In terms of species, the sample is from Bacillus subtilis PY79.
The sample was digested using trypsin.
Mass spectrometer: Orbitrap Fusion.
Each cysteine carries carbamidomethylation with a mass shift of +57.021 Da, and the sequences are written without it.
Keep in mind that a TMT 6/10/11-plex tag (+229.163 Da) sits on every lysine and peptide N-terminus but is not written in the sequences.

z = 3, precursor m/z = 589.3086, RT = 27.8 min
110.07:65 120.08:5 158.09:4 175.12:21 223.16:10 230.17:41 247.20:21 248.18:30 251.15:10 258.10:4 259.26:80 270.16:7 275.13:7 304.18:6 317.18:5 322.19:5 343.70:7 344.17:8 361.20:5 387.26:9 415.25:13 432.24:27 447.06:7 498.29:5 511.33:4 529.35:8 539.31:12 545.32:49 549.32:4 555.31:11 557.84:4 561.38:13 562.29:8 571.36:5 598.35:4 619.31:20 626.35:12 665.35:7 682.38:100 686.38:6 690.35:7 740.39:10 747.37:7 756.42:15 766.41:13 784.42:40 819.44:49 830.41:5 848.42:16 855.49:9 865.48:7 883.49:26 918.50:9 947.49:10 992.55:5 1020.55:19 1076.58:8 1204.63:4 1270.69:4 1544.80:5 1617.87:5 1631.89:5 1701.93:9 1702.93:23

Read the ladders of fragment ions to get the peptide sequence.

Precursor (3+) at m/z 589.3086: neutral mass 1764.904 Da.

Start at 19.018 (water plus a proton) and follow the y series from the C-terminus:
y1 175.12: +156.10 = R
y2 361.20: +186.08 = W
y3 432.24: +71.04 = A
y4 545.32: +113.08 = L/I
y5 682.38: +137.06 = H
y6 819.44: +137.06 = H
y7 918.50: +99.06 = V
y9 1076.58: +158.08 = a mass that would fit A + S, or G + T
y ion 1204.63: +128.05 = a mass that would fit Q, or A + G
Step from the final y ion to the whole peptide (MH+): 561.28 = an open gap

Series: b; read from: N-terminus; start: a proton (1.007):
b2 415.25: +414.24 = a mass that would fit A + N, or G + Q, after taking off the terminal +229.16
b3 562.29: +147.04 = M(+15.99)
b4 619.31: +57.02 = G
b5 690.35: +71.04 = A
b6 747.37: +57.02 = G
b7 848.42: +101.05 = T
b8 947.49: +99.07 = V

Partial sequence: [414.24 Da]M[Oxidation]GAGTVHHLAWR. L is written for L/I.

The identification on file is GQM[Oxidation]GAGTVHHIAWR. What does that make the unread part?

- [TMT6plex]-GQ: calculated 414.243, observed 414.24
Peptide mass: 1764.904 Da (calculated).

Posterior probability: 99%
Explained peaks: 110.07 = H immonium | 158.09 = y1-NH3 | 175.12 = y1 | 223.16 = internal HI-CO | 230.17 = whole tag | 251.15 = internal HI | 275.13 = internal HH | 322.19 = internal HIA | 344.17 = y2-NH3 | 361.20 = y2 | 387.26 = a2 | 415.25 = b2 | 432.24 = y3 | 498.29 = b3-CH4SO | 545.32 = y4 | 555.31 = b4-CH4SO | 562.29 = b3 | 619.31 = b4 | 626.35 = b5-CH4SO | 665.35 = y5-NH3 | 682.38 = y5 | 690.35 = b5 | 747.37 = b6 | 784.42 = b7-CH4SO | 819.44 = y6 | 830.41 = b7-H2O | 848.42 = b7 | 883.49 = b8-CH4SO | 918.50 = y7 | 947.49 = b8 | 1020.55 = b9-CH4SO | 1076.58 = y9 | 1204.63 = y11 | 1270.69 = b11-CH4SO